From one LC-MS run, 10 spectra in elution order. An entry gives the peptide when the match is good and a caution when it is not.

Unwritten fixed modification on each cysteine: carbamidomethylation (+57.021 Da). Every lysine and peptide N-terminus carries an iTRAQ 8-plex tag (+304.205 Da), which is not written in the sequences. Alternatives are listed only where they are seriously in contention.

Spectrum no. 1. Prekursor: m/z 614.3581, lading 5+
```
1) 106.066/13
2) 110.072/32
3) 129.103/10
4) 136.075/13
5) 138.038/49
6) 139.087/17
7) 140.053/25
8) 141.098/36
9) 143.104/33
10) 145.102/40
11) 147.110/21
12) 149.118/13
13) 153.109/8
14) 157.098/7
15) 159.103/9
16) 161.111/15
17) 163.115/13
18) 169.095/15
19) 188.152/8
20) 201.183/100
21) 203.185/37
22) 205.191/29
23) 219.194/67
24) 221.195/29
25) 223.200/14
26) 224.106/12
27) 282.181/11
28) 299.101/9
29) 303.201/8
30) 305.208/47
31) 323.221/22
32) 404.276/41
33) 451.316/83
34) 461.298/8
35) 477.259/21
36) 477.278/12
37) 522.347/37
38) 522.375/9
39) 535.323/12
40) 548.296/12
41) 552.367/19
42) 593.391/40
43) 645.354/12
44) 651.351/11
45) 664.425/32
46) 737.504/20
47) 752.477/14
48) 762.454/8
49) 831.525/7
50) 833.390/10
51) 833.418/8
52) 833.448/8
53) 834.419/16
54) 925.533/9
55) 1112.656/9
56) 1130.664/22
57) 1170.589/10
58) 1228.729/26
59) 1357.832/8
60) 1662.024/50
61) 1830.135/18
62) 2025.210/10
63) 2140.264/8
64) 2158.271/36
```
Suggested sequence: KYTEVKPALTNM(ox)VAAAK
Confidence: 99%
Elemental formula: C110[13C]28H235N33[15N]4O37S | Bond coverage: 9 of 16 | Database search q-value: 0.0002
Peak identities: 451.32 y1; 522.35 y2; 593.39 y3; 664.43 y4; 737.50 b1; 1130.66 b4; 1662.02 b6; 831.53 b6++; 1830.14 b8; 2158.27 b11; 1112.66 b4-H2O; 2140.26 b11-H2O; 282.18 internal PAL; 136.08 immonium Y; 305.21 intact tag

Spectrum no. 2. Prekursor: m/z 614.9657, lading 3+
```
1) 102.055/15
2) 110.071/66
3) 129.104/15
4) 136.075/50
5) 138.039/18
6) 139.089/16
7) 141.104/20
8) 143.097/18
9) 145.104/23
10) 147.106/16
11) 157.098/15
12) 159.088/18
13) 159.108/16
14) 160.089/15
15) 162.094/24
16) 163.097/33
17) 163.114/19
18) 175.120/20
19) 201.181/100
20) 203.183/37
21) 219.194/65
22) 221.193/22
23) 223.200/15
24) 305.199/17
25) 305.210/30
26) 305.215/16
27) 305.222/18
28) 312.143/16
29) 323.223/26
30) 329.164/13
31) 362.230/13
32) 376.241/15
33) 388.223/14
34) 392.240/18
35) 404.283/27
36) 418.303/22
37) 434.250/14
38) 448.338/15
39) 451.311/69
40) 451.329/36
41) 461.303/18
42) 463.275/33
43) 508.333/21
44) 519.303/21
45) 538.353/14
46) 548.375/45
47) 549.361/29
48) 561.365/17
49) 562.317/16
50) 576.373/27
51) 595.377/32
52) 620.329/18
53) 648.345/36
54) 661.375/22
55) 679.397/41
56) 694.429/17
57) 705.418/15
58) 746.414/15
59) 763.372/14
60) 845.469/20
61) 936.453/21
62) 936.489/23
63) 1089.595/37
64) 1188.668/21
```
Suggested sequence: VDEFVEGSGSGSGGVR
Confidence: 90%
Elemental formula: C70[13C]7H123N22[15N]O29 | Bond coverage: 4 of 15 | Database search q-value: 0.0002
Peak identities: 175.12 y1; 763.37 y9; 404.28 b1; 519.30 b2; 102.06 immonium E; 305.22 intact tag

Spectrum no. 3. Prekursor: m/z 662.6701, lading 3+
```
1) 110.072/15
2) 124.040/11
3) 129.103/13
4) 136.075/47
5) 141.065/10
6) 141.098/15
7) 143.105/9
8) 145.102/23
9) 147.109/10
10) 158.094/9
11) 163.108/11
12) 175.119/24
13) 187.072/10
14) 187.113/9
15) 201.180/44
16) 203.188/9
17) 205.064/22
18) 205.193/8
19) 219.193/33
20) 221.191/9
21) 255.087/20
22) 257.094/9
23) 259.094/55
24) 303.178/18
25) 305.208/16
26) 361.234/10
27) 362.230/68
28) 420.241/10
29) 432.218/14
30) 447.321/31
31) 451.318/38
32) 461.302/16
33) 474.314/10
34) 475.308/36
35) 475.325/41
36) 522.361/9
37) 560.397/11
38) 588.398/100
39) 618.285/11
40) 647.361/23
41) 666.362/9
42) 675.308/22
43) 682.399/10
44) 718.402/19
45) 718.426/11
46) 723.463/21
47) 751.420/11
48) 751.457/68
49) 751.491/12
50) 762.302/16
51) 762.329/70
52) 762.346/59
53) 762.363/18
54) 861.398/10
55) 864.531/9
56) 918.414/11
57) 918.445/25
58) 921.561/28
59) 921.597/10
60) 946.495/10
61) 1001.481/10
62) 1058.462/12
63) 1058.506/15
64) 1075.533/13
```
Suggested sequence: GLLYLGM(ox)GVSGGEEGAR
Confidence: 99%
Elemental formula: C78[13C]7H140N23[15N]O28S | Bond coverage: 13 of 16 | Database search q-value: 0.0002
Peak identities: 175.12 y1; 303.18 y3; 432.22 y4; 618.29 y6; 675.31 y7; 762.35 y8; 861.40 y9; 918.41 y10; 362.23 b1; 475.33 b2; 588.40 b3; 751.46 b4; 921.56 b6; 158.09 y1-NH3; 447.32 a2; 560.40 a3; 723.46 a4; 187.07 internal GE; 205.06 internal GM(ox); 259.09 internal EE; 136.08 immonium Y

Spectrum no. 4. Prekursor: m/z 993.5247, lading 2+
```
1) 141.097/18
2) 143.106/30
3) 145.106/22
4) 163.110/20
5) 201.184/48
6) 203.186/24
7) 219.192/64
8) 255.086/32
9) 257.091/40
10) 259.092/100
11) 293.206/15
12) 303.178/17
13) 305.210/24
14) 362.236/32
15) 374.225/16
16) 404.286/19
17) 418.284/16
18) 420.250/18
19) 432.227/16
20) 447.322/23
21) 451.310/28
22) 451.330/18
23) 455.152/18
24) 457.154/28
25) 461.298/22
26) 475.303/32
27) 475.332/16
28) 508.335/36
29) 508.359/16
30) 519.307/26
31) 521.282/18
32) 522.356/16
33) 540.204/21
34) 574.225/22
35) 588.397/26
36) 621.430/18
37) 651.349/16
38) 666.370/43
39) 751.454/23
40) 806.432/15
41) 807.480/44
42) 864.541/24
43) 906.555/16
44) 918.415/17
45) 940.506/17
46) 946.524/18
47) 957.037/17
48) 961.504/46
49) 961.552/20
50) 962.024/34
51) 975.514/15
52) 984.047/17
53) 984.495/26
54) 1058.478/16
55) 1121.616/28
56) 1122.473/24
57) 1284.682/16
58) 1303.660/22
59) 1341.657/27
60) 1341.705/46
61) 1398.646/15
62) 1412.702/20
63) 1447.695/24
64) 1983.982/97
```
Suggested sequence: GLLYLGM(ox)GVSGGEEGAR
Confidence: 90%
Elemental formula: C78[13C]7H140N23[15N]O28S | Bond coverage: 7 of 16 | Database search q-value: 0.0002
Peak identities: 303.18 y3; 432.23 y4; 918.42 y10; 1122.47 y12; 1398.65 y14; 362.24 b1; 588.40 b3; 751.45 b4; 864.54 b5; 1058.48 y12-CH4SO; 1447.70 y15-CH4SO; 447.32 a2; 961.50 prec-CH4SO++; 984.50 prec-H2O++; 305.21 intact tag

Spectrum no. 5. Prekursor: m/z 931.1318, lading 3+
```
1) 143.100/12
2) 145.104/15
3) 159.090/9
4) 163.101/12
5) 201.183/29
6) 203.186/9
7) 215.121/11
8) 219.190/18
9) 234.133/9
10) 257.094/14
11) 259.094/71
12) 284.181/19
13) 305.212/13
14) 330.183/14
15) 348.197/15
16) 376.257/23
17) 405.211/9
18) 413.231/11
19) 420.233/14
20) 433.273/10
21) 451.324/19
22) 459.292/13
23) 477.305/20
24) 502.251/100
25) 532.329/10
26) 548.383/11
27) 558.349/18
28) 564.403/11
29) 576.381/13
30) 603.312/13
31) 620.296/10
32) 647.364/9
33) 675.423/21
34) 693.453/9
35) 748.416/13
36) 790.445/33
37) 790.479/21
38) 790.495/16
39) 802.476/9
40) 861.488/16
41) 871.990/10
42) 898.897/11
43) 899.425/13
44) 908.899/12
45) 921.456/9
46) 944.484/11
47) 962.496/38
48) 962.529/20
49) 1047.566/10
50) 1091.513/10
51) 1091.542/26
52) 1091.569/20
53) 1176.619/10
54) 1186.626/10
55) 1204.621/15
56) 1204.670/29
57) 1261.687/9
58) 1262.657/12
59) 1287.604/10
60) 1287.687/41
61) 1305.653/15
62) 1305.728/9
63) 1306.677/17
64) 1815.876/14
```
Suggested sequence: DNLTLWTSDM(ox)QDDGADEIK
Confidence: 90%
Elemental formula: C104[13C]14H187N29[15N]2O44S | Bond coverage: 8 of 18 | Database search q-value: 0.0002
Peak identities: 451.32 y1; 564.40 y2; 693.45 y3; 420.23 b1; 647.36 b3; 748.42 b4; 861.49 b5; 1047.57 b6; 675.42 y3-H2O; 159.09 immonium W; 305.21 intact tag

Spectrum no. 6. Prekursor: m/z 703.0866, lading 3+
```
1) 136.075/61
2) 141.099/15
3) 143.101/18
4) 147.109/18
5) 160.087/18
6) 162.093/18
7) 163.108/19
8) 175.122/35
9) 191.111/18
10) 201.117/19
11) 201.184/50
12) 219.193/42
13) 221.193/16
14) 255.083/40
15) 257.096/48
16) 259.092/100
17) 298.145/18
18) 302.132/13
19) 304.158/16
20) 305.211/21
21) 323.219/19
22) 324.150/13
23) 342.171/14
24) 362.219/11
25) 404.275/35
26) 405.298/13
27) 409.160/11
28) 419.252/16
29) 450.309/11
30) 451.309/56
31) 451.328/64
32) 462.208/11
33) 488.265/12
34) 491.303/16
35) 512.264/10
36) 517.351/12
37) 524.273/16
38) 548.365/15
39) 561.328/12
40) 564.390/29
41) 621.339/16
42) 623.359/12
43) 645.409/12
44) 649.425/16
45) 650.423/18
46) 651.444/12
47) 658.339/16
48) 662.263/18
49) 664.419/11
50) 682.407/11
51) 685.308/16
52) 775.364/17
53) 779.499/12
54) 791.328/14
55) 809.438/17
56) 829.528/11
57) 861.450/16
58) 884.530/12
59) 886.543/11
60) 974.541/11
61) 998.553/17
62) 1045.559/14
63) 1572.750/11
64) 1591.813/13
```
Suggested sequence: VAEEQIALAVQSIK
Confidence: 60%
Peak identities: 451.31 y1; 564.39 y2; 651.44 y3; 779.50 y4; 404.28 b1; 861.45 b5; 974.54 b6; 1045.56 b7; 305.21 intact tag

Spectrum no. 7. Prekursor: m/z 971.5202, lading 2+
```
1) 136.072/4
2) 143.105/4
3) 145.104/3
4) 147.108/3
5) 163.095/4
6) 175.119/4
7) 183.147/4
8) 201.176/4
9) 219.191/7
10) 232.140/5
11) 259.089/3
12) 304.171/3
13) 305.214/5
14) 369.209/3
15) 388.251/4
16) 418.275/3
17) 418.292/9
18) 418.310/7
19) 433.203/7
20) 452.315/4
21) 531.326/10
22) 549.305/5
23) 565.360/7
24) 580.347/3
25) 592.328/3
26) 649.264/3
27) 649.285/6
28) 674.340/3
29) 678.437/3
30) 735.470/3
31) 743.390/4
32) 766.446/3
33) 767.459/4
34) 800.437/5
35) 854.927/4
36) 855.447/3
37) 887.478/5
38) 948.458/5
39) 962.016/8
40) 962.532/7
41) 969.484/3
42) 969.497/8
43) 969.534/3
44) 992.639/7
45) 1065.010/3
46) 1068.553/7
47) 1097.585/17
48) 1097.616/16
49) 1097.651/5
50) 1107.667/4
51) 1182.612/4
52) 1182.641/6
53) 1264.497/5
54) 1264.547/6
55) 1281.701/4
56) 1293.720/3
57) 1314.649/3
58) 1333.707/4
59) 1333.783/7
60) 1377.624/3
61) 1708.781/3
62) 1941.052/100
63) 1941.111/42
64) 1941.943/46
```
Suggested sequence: LFIGGISWDTDEER
Confidence: 90%
Elemental formula: C80[13C]7H132N21[15N]O28 | Bond coverage: 7 of 13 | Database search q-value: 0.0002
Peak identities: 175.12 y1; 433.20 y3; 649.29 y5; 1264.55 y11; 1377.62 y12; 418.29 b1; 565.36 b2; 678.44 b3; 735.47 b4; 1293.72 b9; 305.21 intact tag

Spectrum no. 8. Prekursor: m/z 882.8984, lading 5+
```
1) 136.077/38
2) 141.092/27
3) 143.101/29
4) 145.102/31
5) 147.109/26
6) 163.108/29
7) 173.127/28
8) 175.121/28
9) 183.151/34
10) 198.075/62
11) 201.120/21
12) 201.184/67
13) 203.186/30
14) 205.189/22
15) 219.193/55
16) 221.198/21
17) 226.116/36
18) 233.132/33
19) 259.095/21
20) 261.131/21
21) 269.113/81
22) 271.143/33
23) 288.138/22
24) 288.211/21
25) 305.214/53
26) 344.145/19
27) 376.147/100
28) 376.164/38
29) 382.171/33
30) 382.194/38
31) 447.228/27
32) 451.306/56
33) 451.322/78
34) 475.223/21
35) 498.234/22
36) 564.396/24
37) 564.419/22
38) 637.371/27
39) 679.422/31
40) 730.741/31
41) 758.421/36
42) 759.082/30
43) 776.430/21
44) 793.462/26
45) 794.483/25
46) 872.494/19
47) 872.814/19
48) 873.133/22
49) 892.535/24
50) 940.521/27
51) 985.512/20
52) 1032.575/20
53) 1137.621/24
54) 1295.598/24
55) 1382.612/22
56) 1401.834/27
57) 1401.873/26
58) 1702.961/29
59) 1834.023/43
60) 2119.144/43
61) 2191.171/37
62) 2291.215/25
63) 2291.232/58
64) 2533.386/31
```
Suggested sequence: RQPEGPKPGFMVEGATLETVTPIPYDVVNDLK
Confidence: 90%
Elemental formula: C178[13C]21H321N48[15N]3O58S | Bond coverage: 13 of 31 | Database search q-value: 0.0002
Peak identities: 451.32 y1; 564.40 y2; 679.42 y3; 793.46 y4; 892.54 y5; 872.49 b5; 1401.83 b7; 1702.96 b10; 1834.02 b11; 2119.14 b14; 730.74 b15+++; 2291.23 b16; 2533.39 b18; 776.43 y4-NH3; 1137.62 b16-NH3++; 376.15 internal PYD; 136.08 immonium Y; 305.21 intact tag

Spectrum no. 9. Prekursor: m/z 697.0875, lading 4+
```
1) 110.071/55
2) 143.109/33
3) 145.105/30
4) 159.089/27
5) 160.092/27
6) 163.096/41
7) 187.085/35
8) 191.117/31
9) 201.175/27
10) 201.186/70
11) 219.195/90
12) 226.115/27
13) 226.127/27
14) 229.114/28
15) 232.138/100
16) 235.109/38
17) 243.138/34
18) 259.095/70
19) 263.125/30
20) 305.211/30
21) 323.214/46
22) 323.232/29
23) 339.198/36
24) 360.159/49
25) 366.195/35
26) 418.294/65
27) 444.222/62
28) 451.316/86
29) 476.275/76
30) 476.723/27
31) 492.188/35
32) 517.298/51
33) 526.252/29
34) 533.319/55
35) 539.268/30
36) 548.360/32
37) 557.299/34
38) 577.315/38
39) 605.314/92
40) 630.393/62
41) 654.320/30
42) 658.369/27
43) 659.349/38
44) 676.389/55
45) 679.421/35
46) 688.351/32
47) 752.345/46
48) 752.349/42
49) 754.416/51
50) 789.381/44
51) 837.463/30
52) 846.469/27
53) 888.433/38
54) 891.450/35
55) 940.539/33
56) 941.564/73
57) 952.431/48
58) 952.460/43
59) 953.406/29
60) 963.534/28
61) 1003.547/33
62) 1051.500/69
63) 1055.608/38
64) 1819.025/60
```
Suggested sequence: GNEM(ox)AEVLMDFPQLTMTLPDGR
Confidence: 90%
Elemental formula: C112[13C]7H193N30[15N]O39S3 | Bond coverage: 10 of 21 | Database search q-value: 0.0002
Peak identities: 232.14 y2; 444.22 y4; 557.30 y5; 789.38 y7; 688.35 y12++; 476.28 b2; 605.31 b3; 752.35 b4; 952.43 b6; 1051.50 b7; 888.43 b6-CH4SO; 577.32 a3; 339.20 internal PQL; 305.21 intact tag

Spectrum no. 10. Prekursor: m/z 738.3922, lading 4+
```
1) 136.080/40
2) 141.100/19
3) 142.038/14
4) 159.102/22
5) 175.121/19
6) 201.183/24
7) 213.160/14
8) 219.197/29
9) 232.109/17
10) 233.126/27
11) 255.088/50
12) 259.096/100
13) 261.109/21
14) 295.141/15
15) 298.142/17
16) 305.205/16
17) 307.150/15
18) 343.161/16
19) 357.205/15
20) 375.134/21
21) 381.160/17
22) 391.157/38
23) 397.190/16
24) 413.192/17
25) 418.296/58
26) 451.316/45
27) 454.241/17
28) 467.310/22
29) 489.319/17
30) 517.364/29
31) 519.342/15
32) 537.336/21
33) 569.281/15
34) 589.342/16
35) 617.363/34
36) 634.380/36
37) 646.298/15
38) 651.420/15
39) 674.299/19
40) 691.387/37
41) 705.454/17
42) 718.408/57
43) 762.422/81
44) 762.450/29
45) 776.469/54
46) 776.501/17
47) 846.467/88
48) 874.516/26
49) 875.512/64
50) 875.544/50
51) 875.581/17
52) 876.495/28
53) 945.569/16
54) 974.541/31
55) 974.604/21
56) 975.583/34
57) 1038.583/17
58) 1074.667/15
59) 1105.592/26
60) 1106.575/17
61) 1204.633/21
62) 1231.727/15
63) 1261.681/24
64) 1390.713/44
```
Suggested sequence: ITDGALVVVDCIEGVCVQTETVLR
Confidence: 99%
Elemental formula: C119[13C]7H216N33[15N]O42S2 | Bond coverage: 13 of 23 | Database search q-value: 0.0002
Peak identities: 175.12 y1; 617.36 y5; 718.41 y6; 846.47 y7; 1204.63 y10; 1261.68 y11; 1390.71 y12; 418.30 b1; 519.34 b2; 634.38 b3; 691.39 b4; 762.42 b5; 875.51 b6; 375.13 internal VDC

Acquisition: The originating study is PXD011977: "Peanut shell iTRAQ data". The sample material stems from Arachis hypogaea. The peptides come from proteins digested with trypsin. The data come from TripleTOF 5600.